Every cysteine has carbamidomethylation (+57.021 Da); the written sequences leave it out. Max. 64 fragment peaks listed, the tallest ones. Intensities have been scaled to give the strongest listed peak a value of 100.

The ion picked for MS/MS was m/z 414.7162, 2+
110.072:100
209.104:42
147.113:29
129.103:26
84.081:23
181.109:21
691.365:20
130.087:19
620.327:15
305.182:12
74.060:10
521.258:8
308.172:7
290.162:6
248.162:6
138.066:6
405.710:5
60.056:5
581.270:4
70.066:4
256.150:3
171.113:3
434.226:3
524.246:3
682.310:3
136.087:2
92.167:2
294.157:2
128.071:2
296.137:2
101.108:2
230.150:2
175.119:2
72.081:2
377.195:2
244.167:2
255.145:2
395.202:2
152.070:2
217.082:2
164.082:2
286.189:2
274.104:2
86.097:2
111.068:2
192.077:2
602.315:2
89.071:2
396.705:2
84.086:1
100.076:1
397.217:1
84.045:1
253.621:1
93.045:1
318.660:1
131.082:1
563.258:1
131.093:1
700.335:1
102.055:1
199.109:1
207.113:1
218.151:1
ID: HAVSEGTK (prob. 99%)
Modified residues: none; Chemical formula: C34H57N11O13; Calculated mass: 827.4137 Da; Mass error: +5.0 ppm; Measured neutral mass: 827.418 Da; Order not shown by the fragments: none
Ions assigned: H immonium at 110.072, b2 at 209.104, y1 at 147.113, y1-H2O at 129.103, K-NH3 immonium at 84.081, a2 at 181.109, y7 at 691.365, y1-NH3 at 130.087, y6 at 620.327, y3 at 305.182, T immonium at 74.060, y5 at 521.258, b3 at 308.172, b3-H2O at 290.162, y2 at 248.162, parent-H2O++ at 405.710, b6 at 581.270, AV internal at 171.113, y4 at 434.226, b5 at 524.246, b7 at 682.310, K immonium at 101.108, y2-H2O at 230.150, V immonium at 72.081, b4-H2O at 377.195, b4 at 395.202, SE internal at 217.082, SEG internal at 274.104, y6-H2O at 602.315, E-H2O immonium at 84.045, b5-H2O++ at 253.621, b6-H2O at 563.258, E immonium at 102.055

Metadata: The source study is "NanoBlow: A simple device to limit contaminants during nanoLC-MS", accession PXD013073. Sample: Mus musculus. Conditions of this sample: material: brain tryptic digest; dose: 500 ng peptide injected. enzyme=trypsin. Setup: Q Exactive, HCD.